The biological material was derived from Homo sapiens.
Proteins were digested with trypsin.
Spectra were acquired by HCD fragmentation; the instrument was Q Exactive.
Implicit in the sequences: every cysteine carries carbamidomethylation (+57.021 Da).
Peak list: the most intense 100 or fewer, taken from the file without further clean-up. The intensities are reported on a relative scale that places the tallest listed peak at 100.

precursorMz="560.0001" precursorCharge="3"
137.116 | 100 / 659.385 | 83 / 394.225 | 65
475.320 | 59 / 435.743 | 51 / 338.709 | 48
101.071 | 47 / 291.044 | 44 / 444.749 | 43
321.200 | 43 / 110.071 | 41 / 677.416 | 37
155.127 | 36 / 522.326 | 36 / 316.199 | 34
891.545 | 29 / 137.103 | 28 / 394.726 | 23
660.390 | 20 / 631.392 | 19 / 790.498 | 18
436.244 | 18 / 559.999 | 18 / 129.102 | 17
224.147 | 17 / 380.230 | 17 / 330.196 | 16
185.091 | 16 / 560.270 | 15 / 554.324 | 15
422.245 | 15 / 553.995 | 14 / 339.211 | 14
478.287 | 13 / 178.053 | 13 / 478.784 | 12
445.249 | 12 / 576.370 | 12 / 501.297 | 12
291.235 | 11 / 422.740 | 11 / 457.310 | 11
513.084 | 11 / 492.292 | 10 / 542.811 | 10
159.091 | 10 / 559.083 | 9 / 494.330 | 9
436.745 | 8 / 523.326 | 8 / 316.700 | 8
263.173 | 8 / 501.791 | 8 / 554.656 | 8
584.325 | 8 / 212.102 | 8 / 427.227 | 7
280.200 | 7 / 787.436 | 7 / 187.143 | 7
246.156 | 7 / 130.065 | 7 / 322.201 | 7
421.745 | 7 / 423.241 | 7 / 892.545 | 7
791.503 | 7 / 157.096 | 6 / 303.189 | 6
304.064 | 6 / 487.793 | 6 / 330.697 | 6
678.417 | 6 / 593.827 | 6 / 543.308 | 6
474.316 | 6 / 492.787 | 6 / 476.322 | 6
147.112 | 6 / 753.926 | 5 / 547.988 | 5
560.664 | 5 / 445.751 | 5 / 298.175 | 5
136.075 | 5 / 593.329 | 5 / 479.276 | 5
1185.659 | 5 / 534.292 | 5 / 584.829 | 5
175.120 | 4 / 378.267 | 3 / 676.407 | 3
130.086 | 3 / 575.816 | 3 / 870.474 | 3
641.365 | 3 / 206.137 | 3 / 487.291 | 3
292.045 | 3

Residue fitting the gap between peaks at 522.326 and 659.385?
Spacing 137.059 -> histidine (H), residue mass 137.059.

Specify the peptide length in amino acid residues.
Peptide length = 14 residues.

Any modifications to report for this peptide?
Yes. The peptide carries the following: a heavy SILAC label on R2, a heavy SILAC label on K13 and a heavy SILAC label on K14.

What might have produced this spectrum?
LR[Label:13C(6)15N(4)]IEHQTITTPSK[Label:13C(6)15N(2)]K[Label:13C(6)15N(2)]
Reliability: almost certain

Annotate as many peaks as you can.
101.07: imm Q | 110.07: imm H | 137.12: y(1)-H2O | 155.13: y(1) | 157.10: int(PS-CO) | 185.09: int(PS) | 206.14: int(SK[Label:13C(6)15N(2)]-H2O) | 224.15: int(SK[Label:13C(6)15N(2)]) | 263.17: b(2)-NH3 | 280.20: b(2) | 291.24: y(2) | 303.19: int(PSK[Label:13C(6)15N(2)]-H2O) | 321.20: int(PSK[Label:13C(6)15N(2)]) | 322.20: int(PSK[Label:13C(6)15N(2)]) 13C | 330.20: b(5)++ | 330.70: b(5)++ 13C | 378.27: y(3) | 394.23: b(6)++ | 394.73: b(6)++ 13C | 422.25: int(TPSK[Label:13C(6)15N(2)]) | 435.74: b(7)-H2O++ | 436.24: b(7)-H2O++ 13C | 436.75: b(7)-H2O++ 13C2 | 444.75: b(7)++ | 445.25: b(7)++ 13C | 445.75: b(7)++ 13C2 | 457.31: y(4)-H2O | 475.32: y(4) | 476.32: y(4) 13C | 494.33: a(4) | 501.79: y(9)-NH3++ | 522.33: b(4) | 523.33: b(4) 13C | 542.81: b(9)-H2O++ | 543.31: b(9)-H2O++ 13C | 554.00: precursor-H2O+++ | 560.00: precursor+++ | 576.37: y(5) | 593.33: b(10)-H2O++ | 593.83: b(10)-NH3++ | 631.39: a(5) | 659.39: b(5) | 660.39: b(5) 13C | 677.42: y(6) | 678.42: y(6) 13C | 753.93: b(13)-NH3++ | 787.44: b(6) | 790.50: y(7) | 791.50: y(7) 13C | 870.47: b(7)-H2O | 891.55: y(8) | 892.55: y(8) 13C | 1185.66: b(10)-H2O

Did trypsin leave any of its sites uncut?
Zero.

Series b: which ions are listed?
b2, b4, b5, b6 and b7.

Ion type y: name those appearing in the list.
y1, y2, y3, y4, y5, y6, y7 and y8.